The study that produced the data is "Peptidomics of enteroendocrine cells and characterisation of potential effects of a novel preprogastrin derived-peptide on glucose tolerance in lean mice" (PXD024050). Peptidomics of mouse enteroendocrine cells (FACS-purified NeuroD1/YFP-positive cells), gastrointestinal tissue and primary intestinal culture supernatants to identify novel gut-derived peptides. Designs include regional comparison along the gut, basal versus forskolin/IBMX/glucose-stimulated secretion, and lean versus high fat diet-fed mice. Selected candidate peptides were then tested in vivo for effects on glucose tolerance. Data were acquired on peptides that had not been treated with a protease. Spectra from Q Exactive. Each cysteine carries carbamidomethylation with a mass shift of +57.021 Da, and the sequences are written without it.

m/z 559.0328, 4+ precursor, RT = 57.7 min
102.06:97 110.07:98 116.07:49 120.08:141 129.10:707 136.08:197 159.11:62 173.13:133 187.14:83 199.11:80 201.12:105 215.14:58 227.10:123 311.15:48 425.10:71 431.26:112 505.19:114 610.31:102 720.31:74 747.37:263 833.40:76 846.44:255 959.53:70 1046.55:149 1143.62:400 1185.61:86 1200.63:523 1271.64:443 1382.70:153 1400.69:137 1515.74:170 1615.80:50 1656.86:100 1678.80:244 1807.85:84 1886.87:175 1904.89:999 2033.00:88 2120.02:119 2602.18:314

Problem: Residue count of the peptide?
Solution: Residue count: 19.

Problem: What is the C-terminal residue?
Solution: It is phenylalanine (F).

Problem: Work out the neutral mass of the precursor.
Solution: Result 2232.102 Da; calc: (m/z − 1.00728) × 4.

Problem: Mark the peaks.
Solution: y4 = 610.31 | y5 +H = 747.37 | y6 +V = 846.44 | y8 +SI = 1046.55 | y10 +GP = 1200.63 | y13 +DEA = 1515.74 | y14 +Y = 1678.80 | y15 +E = 1807.85 | y16 +P = 1904.89 | y17 +K = 2033.00 | y18 +S = 2120.02 | b2 +IS = 201.12 | b7 = 833.40 | y12-H2O = 1382.70 | y16-H2O = 1886.87 | a2 = 173.13 | int PE-CO = 199.11 | int PE = 227.10 | int PEYD = 505.19 | imm(E) = 102.06 | imm(H) = 110.07 | imm(F) = 120.08 | imm(Y) = 136.08

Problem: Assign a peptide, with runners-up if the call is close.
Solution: ISKPEYDEAGPSIVHRKCF
Confidence: 0.99

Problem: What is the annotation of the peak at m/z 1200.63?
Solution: The peak at m/z 1200.63 belongs to y10, i.e. the last 10 residues (GPSIVHRKCF), charge 1+.